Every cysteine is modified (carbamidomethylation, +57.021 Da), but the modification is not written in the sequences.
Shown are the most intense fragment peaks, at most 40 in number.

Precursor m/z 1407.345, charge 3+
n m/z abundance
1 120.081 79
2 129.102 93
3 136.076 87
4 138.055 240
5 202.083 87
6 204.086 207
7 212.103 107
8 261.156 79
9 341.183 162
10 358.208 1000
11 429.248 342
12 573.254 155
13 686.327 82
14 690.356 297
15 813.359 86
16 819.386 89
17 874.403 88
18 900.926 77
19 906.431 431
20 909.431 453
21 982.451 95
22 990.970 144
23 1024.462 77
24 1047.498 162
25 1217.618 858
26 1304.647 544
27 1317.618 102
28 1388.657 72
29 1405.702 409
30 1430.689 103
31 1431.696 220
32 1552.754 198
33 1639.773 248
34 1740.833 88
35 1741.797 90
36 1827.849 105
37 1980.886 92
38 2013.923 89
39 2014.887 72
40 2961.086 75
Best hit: NSIEELGSPDKFLSDNAYLLGESTSFTSPTLSEGGFAPNK, high, 99%
Molecular formula: C186H283N45O67 | Bond coverage: 22 of 39 | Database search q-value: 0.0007
Annotation: 358.208 (y3+), 1217.618 (y12+), 1304.647 (y13+), 909.431 (b17++), 906.431 (y9+), 1405.702 (y14+), 429.248 (y4+), 690.356 (y7+), 1639.773 (y16+), 1552.754 (y15+), 1047.498 (b19++), 341.183 (y3-NH3+), 573.254 (b5+), 990.970 (b18++), 212.103 (int PN), 1827.849 (y18+), 1430.689 (b13+), 1317.618 (b12+), 982.451 (b18-NH3++), 129.102 (y1-H2O+), 1980.886 (b18+), 2013.923 (y20+), 819.386 (y8+), 1740.833 (y17+), 136.076 (imm. Y), 202.083 (b2+), 813.359 (b8-NH3+), 686.327 (b6+), 261.156 (y2+), 120.081 (imm. F), 1024.462 (b10-H2O+), 900.926 (b17-NH3++), 1388.657 (y14-NH3+)

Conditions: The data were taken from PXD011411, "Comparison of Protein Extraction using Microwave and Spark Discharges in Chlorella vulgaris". Biological source: Chlorella vulgaris. Sample conditions: material: whole cells; treatment: spark discharge; extract: pellet; time: directly processed. Protease: trypsin. Setup: Q Exactive, HCD.